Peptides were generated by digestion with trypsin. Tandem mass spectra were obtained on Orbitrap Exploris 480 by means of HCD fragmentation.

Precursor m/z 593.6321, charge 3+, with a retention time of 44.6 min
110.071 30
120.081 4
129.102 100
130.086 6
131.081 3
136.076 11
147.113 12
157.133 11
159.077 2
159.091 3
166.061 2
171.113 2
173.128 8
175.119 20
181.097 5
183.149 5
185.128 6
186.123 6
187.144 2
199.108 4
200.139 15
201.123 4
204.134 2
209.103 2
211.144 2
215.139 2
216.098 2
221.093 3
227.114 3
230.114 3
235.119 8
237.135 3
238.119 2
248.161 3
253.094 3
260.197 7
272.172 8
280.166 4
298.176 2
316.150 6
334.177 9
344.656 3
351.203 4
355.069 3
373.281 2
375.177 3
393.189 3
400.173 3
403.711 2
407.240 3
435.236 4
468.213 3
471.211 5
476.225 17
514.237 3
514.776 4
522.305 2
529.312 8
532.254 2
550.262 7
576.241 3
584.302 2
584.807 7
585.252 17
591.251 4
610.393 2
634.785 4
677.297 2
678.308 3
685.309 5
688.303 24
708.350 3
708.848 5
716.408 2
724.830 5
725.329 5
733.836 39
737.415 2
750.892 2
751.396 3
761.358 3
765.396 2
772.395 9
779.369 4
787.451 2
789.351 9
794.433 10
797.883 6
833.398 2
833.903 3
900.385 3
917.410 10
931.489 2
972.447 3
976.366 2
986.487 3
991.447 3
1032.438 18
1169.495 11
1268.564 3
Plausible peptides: {"LAKPTVHDQTPDWDR": "confident"}
Mods: none
Formula: C78H119N23O25
Matched intensity: 43%
Bonds covered: 13 of 14
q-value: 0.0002
Measured neutral mass: 1777.874 Da
Order not shown by the fragments: W13-D14
Annotation: immonium H (110.071); a2 (157.133); immonium W (159.091); y1 (175.119); b2 (185.128); PTV-H2O internal (280.166); PTV internal (298.176); y5++ (344.656); PTVH internal (435.236); y3 (476.225); y13+++ (532.254); PTVHD internal (550.262); y9-H2O++ (576.241); y9++ (585.252); y4 (591.251); b6 (610.393); y10++ (634.785); y11++ (685.309); y5 (688.303); y12-H2O++ (724.830); y12-NH3++ (725.329); y12++ (733.836); y6 (789.351); y13++ (797.883); y14++ (833.398); y14++ isotope (833.903); y7-NH3 (900.385); y7 (917.410); y8 (1032.438); y9 (1169.495); y10 (1268.564)